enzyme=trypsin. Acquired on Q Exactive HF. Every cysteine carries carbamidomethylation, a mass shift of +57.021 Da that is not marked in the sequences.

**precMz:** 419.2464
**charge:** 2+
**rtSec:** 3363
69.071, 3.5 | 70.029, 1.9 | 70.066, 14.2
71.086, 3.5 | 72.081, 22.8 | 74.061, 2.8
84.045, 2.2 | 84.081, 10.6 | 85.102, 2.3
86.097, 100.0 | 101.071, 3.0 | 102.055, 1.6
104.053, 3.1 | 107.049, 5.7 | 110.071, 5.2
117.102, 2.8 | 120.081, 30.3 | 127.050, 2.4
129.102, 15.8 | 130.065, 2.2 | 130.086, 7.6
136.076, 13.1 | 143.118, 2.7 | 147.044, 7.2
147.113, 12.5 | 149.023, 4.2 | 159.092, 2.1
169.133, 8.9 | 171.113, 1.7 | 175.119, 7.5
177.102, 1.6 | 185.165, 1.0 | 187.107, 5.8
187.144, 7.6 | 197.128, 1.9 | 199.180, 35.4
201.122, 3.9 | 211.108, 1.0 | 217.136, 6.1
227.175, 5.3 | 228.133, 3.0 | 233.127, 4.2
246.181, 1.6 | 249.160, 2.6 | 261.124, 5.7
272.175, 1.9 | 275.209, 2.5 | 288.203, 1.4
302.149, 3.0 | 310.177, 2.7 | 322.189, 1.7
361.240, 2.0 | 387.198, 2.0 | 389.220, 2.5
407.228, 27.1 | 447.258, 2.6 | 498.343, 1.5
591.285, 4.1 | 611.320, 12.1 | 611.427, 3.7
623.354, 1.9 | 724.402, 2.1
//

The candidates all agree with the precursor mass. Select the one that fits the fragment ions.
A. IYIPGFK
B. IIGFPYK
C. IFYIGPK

Answer: B

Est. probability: 99%
Identified fragments:
ion	m/z
y1	147.113
y2	310.177
y3	407.228
y5	611.320
y6	724.402
b2	227.175
y1-H2O	129.102
y1-NH3	130.086
y3-H2O	389.220
a2	199.180
internal IG-CO	143.118
internal IG	171.113
internal PY-CO	233.127
internal PY	261.124
internal GFP	302.149
imm P	70.066
imm K-NH3	84.081
imm L/I	86.097
imm F	120.081
imm Y	136.076